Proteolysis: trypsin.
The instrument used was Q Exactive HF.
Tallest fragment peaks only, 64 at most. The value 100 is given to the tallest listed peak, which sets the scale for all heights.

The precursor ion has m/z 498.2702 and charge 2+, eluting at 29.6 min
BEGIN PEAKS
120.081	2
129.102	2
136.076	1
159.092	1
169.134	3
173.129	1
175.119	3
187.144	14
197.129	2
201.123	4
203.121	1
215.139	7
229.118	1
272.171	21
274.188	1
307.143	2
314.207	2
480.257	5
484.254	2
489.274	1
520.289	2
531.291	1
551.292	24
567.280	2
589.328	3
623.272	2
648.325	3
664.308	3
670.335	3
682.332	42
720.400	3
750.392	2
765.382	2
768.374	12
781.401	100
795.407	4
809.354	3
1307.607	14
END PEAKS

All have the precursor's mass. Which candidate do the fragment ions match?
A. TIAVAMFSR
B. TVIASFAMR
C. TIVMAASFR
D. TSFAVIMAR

Answer: C, TIVMAASFR.

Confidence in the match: secure, 99%
Fragment matches:
- 781.401: y7
- 682.332: y6
- 551.292: y5
- 187.144: a2
- 215.139: b2
- 480.257: y4
- 175.119: y1
- 197.129: b2-H2O
- 314.207: b3
- 120.081: imm(F)